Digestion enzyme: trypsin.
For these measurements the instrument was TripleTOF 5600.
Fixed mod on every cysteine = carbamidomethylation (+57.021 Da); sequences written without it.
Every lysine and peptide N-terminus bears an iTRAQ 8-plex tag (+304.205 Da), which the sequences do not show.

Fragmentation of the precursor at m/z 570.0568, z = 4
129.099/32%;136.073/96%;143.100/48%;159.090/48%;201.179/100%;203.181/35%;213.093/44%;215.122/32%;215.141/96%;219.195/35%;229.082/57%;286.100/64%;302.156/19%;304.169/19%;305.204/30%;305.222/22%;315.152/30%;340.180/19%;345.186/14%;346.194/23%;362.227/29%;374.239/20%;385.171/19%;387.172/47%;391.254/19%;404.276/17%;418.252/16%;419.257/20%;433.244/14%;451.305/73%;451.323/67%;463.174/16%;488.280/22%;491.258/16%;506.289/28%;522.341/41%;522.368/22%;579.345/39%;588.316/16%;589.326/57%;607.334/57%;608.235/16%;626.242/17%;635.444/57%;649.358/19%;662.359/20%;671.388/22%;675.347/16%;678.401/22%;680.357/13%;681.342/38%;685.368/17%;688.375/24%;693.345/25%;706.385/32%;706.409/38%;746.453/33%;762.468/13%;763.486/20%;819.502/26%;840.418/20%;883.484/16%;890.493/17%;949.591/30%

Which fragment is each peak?
136.073 immonium Y; 362.227 b1; 391.254 a2; 419.257 b2; 433.244 y5-H2O 2+; 451.323 y1; 488.280 b3-H2O; 506.289 b3; 579.345 a4; 589.326 b4-H2O; 607.334 b4; 706.409 b5; 819.502 b6; 883.484 y5

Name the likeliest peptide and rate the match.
{"GGSTVIAFIEDPDGYK": "very high"}

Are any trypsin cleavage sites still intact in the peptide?
The peptide contains none.